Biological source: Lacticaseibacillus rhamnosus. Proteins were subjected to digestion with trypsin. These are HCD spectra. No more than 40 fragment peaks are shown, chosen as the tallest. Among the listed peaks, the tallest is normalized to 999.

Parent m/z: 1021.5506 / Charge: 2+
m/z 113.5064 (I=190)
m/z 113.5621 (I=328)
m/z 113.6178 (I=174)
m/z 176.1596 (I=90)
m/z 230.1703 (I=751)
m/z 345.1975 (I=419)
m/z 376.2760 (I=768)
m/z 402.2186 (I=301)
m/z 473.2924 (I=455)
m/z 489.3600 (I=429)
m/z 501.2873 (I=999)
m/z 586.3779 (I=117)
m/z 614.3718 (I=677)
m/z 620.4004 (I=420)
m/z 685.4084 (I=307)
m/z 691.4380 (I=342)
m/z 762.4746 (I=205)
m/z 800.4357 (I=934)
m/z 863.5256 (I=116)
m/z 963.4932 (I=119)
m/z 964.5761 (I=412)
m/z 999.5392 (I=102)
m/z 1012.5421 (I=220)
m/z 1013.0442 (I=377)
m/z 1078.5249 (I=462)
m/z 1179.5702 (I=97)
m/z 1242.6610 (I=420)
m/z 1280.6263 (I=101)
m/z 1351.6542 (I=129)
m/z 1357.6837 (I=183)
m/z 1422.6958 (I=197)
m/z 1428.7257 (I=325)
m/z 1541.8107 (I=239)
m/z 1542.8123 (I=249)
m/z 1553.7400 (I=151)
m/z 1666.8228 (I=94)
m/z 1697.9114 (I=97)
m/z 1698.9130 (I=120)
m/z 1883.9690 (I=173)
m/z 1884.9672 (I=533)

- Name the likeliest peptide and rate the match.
  [TMT6plex]-DGVIADYDTTAAMLK[TMT6plex]
Certainty: confident

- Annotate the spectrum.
  230.1703 -> tag ion, 345.1975 -> b1, 376.2760 -> y1, 402.2186 -> b2, 473.2924 -> a3, 489.3600 -> y2, 501.2873 -> b3, 586.3779 -> a4, 614.3718 -> b4, 620.4004 -> y3, 685.4084 -> b5, 691.4380 -> y4, 762.4746 -> y5, 800.4357 -> b6, 863.5256 -> y6, 963.4932 -> b7, 964.5761 -> y7, 1012.5421 -> prec-H2O++, 1013.0442 -> prec-NH3++, 1078.5249 -> b8, 1179.5702 -> b9, 1242.6610 -> y9, 1280.6263 -> b10, 1351.6542 -> b11, 1357.6837 -> y10, 1422.6958 -> b12, 1428.7257 -> y11, 1541.8107 -> y12, 1542.8123 -> y12 13C, 1553.7400 -> b13, 1666.8228 -> b14, 1697.9114 -> y14, 1698.9130 -> y14 13C

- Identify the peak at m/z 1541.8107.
  Identity of m/z 1541.8107: y12 - the last 12 residues (IADYDTTAAMLK), charge 1+.

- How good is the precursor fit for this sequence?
  Error in ppm: +2.9 (calculated m/z 1021.5476).